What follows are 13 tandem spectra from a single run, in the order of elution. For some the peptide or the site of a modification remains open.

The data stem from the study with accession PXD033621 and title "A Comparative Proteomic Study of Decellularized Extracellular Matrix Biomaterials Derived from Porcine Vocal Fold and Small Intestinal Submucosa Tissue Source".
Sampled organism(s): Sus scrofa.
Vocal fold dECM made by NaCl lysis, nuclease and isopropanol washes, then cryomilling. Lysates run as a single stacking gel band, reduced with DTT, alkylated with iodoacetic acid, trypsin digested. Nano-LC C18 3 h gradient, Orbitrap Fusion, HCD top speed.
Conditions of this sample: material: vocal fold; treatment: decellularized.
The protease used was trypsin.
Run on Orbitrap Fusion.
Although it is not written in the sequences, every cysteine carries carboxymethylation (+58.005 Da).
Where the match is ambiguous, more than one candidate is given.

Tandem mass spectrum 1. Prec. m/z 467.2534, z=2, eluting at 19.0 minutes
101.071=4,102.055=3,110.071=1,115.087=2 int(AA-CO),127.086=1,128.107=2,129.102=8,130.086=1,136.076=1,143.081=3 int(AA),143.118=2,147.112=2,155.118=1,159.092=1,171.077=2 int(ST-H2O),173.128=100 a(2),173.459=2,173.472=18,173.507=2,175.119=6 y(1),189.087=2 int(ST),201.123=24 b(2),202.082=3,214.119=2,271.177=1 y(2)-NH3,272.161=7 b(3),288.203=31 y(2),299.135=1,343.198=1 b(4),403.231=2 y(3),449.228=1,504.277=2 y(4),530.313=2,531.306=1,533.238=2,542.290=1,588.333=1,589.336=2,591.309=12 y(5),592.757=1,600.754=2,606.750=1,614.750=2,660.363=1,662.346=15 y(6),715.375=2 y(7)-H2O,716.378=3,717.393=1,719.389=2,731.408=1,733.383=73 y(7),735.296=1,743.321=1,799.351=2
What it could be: {"TVAASTDIR": 0.99}

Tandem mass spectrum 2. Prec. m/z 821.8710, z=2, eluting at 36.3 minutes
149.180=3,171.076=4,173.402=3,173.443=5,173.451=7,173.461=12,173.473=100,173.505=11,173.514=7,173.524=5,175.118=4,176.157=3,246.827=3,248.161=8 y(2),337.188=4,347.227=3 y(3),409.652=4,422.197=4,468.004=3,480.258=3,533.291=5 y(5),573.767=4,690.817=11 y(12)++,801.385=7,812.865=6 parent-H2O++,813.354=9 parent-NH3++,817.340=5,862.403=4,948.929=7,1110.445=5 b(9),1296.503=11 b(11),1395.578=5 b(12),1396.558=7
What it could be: {"FDEGRNDFEGEVTK": 0.90}

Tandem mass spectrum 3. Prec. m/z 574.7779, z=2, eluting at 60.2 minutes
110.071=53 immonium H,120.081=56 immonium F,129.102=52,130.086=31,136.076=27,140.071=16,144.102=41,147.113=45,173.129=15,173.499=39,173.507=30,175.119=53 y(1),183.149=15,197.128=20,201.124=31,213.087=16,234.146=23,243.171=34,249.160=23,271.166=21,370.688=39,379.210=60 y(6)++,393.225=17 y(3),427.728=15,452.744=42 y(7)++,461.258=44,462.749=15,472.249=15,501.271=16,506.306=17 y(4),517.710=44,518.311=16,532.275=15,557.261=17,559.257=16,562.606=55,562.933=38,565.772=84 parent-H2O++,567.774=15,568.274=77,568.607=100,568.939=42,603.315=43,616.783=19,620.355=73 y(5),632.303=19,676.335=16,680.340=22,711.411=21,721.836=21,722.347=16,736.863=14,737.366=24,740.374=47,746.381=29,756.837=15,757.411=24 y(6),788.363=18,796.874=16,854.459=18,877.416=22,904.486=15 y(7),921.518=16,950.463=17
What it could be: {"EDFHNLFAR": 0.99}

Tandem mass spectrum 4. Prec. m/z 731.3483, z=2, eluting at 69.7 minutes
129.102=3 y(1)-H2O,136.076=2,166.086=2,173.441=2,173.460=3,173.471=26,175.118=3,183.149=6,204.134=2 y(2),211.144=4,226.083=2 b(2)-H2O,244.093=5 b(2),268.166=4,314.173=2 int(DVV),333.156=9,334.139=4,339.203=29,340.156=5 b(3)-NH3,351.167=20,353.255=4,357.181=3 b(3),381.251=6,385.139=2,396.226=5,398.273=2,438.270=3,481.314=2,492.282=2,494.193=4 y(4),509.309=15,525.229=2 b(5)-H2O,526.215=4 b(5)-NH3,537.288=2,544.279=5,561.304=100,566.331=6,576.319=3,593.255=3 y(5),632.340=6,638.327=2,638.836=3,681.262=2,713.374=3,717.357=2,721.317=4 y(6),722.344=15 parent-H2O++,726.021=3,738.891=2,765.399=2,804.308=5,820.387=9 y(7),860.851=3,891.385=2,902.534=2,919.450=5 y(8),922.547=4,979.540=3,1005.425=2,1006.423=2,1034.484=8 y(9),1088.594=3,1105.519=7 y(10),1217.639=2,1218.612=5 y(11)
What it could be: {"QDLADVVQVCEGK": 0.99}

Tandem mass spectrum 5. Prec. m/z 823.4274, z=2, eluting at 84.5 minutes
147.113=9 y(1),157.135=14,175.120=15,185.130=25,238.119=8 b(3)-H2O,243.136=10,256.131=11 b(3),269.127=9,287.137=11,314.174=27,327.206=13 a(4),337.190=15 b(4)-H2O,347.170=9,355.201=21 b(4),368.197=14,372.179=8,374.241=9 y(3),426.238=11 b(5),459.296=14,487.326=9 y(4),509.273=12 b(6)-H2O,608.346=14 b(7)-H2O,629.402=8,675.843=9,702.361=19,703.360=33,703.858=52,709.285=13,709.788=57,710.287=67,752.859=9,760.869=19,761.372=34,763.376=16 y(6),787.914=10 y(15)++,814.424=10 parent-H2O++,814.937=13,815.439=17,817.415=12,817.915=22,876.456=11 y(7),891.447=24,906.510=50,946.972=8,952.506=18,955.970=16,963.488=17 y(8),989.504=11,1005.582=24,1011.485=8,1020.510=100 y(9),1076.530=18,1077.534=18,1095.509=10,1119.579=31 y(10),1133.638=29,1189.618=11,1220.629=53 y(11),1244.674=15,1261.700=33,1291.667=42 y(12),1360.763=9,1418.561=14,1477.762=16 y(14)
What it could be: {"APSVATVGSICDLNLK": 0.99}
Probable second peptide in the scan: GQTVQQVYNAVGALAK, 2+, precursor 823.95. Ions: 287.14 b(3) | 459.30 y(5) | 629.40 y(7) | 906.51 y(9) | 1005.58 y(10) | 1133.64 y(11) | 1261.70 y(12) | 1360.76 y(13)

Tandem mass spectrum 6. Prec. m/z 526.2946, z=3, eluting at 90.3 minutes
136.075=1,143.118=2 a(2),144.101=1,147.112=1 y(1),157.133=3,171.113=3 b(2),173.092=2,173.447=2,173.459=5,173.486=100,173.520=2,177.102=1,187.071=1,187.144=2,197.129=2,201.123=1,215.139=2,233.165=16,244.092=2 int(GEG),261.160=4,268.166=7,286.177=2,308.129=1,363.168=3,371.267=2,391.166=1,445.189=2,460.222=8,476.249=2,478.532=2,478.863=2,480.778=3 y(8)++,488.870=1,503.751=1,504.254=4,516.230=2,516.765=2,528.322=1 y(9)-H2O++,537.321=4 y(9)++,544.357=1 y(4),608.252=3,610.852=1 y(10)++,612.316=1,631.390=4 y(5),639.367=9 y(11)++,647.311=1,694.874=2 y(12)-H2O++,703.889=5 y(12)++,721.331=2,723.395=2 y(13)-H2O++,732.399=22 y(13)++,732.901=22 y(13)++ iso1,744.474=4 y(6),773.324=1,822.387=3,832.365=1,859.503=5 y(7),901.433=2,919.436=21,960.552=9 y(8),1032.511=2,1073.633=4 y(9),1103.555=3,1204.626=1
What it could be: {"IGEGFLTDLSQLRK": 0.99}

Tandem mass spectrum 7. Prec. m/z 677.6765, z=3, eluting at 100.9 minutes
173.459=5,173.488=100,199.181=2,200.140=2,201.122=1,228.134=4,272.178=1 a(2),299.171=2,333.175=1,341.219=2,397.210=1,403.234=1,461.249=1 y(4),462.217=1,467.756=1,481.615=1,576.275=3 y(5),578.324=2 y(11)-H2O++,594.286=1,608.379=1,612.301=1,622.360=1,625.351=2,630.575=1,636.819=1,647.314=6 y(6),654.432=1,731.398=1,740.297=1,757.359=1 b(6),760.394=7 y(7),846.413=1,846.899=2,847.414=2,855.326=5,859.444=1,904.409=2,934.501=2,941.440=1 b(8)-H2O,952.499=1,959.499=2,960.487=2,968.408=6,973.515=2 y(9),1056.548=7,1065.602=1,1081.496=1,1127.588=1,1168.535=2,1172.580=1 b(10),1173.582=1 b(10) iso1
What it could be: {"WLQEAETTVNVLADASQR": 0.90}

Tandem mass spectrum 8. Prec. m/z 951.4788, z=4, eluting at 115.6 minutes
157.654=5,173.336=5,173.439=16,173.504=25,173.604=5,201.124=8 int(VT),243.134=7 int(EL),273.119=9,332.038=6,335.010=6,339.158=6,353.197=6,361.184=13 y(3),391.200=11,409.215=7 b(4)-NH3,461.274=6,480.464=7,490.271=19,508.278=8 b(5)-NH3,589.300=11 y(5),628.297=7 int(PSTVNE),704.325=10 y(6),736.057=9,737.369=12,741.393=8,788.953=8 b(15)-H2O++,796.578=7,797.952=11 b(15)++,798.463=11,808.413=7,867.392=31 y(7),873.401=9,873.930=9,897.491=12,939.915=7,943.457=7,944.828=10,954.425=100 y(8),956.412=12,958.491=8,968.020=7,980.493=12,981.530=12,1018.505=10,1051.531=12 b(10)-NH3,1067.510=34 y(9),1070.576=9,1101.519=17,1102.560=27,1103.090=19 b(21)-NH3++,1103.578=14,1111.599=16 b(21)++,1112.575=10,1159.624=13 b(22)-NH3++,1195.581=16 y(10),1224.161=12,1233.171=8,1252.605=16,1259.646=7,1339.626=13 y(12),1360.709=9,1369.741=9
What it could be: {"QPVTVSELVDSGILRPSTVNELESGQISYDEVGER": 0.90}

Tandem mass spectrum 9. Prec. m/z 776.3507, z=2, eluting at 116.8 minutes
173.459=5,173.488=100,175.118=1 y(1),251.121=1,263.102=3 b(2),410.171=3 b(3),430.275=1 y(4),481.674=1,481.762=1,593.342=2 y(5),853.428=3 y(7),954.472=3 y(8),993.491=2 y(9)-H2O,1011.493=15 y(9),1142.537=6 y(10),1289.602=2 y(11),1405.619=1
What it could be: {"FDFMGTCVYALAR": 0.99}

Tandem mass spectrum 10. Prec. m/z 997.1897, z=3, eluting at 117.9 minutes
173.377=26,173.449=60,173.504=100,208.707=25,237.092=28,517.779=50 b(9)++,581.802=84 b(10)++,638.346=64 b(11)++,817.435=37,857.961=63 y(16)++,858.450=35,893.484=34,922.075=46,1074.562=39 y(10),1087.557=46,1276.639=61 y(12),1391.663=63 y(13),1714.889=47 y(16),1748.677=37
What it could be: {"DRDAVHVLQQLPLLDAMQESSQGVLAR": 0.60}

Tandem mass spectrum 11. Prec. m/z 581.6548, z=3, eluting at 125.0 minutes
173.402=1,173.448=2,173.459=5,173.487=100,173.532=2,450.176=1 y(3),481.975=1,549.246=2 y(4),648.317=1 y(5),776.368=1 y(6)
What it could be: {"QIVLTGILEQVVNCR": 0.90}

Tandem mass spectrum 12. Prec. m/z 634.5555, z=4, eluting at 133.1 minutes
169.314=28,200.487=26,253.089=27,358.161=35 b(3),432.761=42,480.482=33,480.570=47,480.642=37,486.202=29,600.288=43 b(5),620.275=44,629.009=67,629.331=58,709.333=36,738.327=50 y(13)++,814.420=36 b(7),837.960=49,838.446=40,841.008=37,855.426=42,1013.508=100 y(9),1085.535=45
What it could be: {"IEDELITFVCETASATCPLVHK": 0.90}

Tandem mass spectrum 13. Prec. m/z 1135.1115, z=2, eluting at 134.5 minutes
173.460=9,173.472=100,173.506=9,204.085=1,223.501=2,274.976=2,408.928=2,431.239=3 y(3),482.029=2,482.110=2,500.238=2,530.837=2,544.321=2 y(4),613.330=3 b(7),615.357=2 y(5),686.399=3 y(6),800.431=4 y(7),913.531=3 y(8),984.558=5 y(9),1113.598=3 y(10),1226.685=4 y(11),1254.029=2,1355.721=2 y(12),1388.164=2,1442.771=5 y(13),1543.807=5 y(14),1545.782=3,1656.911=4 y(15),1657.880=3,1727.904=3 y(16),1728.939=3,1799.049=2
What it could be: {"LSAQAAALTSELEALNAALQQR": 0.99}